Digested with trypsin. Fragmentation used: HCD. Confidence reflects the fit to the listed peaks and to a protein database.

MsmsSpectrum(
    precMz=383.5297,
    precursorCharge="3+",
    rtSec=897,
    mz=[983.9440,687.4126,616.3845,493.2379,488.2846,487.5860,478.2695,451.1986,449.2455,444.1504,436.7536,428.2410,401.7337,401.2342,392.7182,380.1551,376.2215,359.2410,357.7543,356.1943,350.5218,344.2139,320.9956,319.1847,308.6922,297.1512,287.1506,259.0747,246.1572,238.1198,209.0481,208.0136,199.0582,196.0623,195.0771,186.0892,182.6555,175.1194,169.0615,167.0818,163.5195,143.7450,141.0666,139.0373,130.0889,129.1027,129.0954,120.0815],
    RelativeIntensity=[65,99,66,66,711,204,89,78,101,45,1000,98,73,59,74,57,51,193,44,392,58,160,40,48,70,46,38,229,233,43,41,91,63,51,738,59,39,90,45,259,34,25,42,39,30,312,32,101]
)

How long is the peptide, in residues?
Length: 10 residues.

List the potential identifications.
EM(+15.99)ANAKEIAR - 0.99

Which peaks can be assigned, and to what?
[(175.1194, "y1"), (246.1572, "y2"), (359.2410, "y3"), (488.2846, "y4"), (616.3845, "y5"), (308.6922, "y5 2+"), (687.4126, "y6"), (344.2139, "y6 2+"), (401.2342, "y7 2+"), (436.7536, "y8 2+"), (392.7182, "y7-NH3 2+"), (428.2410, "y8-NH3 2+"), (259.0747, "b2-H2O"), (444.1504, "b4-H2O"), (186.0892, "int. AN")]